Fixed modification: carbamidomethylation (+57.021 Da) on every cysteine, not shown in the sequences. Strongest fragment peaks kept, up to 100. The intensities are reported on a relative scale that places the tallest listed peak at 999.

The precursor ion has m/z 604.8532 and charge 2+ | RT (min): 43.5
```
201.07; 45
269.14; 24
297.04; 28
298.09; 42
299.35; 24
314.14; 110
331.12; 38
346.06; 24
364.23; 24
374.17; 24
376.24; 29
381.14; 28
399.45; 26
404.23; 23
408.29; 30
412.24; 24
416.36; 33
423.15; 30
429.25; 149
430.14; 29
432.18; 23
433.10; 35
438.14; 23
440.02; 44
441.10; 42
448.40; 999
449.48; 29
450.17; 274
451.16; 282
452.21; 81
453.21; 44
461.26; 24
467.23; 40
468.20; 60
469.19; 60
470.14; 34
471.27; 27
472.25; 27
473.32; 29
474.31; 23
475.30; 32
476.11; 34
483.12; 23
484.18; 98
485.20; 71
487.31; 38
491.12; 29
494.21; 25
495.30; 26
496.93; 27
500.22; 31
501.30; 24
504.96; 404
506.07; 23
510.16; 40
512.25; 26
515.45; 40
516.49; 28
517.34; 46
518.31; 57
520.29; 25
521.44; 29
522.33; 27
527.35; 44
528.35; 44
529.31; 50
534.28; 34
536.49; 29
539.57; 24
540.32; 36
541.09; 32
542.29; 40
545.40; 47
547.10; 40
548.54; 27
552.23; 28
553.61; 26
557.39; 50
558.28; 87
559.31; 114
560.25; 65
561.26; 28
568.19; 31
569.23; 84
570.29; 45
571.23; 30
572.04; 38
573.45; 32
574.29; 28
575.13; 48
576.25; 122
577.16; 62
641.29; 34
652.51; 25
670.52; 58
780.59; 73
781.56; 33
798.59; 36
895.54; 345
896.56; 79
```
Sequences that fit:
- SILPQLQPGQK (prob. 0.99)
Monoisotopic mass: 1207.6925 Da; Species: Trypanosoma cruzi; Order not fixed by the main ion series: S1-I2, P8-K11
Identified fragments: {"448.40": "y8++", "504.96": "y9++", "895.54": "y8", "429.25": "y4", "314.14": "b3 or y3-H2O", "896.56": "y8 M+1", "670.52": "y6", "557.39": "y5", "798.59": "y7", "430.14": "y4 M+1"}

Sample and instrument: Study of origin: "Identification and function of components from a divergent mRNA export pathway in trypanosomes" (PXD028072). The sample is from Trypanosoma cruzi Dm28c. The sample: strain: Dm28c; genotype: wild type. The digesting enzyme was trypsin. The data come from LTQ Orbitrap XL ETD. The fragment scans are low resolution (about ±0.5 m/z).